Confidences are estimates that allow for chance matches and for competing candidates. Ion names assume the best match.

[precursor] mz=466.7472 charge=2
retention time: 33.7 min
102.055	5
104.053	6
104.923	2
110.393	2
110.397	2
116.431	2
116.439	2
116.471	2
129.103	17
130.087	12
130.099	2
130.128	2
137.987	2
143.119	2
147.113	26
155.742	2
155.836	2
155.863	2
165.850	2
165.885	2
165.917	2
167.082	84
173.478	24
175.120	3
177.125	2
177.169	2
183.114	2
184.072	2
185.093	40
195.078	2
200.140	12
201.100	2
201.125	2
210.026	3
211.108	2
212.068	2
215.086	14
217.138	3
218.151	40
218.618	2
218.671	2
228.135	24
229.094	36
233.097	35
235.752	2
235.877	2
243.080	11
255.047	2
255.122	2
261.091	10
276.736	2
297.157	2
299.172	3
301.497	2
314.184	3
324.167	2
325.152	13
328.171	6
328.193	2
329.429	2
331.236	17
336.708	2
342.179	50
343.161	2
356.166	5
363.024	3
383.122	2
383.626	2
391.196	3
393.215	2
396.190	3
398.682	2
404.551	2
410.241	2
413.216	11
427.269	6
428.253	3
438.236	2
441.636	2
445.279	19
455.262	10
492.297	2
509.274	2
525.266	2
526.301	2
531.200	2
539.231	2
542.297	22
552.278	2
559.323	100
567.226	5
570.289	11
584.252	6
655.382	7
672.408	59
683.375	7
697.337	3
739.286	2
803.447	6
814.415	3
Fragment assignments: y1 = 147.113; y2 = 218.151; y3 = 331.236; y4 = 445.279; y5 = 559.323; y6 = 672.408; y6^2 = 336.708; y7 = 803.447; b2 = 261.091; y1-H2O = 129.103; y1-NH3 = 130.087; y2-H2O = 200.140; y2-NH3 = 201.125; y4-H2O = 427.269; y4-NH3 = 428.253; y5-NH3 = 542.297; y6-NH3 = 655.382; y6-NH3^2 = 328.193; b2-H2O = 243.080; b3-H2O = 356.166; b5-H2O = 584.252; b6-H2O = 697.337; a1 = 102.055; a2 = 233.097; int NN-CO = 201.100; int IN = 228.135; int NN = 229.094; int NIA = 299.172; int INN = 342.179; int NNIA = 413.216; int INNI = 455.262; immonium M = 104.053
Proposed peptides:
* EMINNIAK [99%]
Modified residues: none | Calculated monoisotopic mass: 931.4797 Da | Precursor mass error: +0.2 ppm | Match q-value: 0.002 | Peptide ends: one end was not made by the enzyme | Residues whose order the peaks leave open: none

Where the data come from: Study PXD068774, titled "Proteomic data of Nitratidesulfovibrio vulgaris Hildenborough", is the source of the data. The biological material was derived from Nitratidesulfovibrio vulgaris str. Hildenborough. Cell pellets freeze-thaw lysed, deoxycholate, DTT/IAA, in-solution trypsin digestion, BSA spike, C18 ziptip desalting; nanoLC C18 120-min gradient, Orbitrap Fusion positive mode, CID MS2 in ion trap, label-free. Sample details: strain: Hildenborough DSM 644; material: whole cell pellet; treatment: no sulfamethoxazole; dose: 0 µM; medium: hydrogen, acetate, sulfate; time: day 31, late stationary phase; extract: tryptic digest of crude extract. The enzyme used for digestion was trypsin. The peptide ions were fragmented by HCD; the mass spectrometer was Orbitrap Fusion.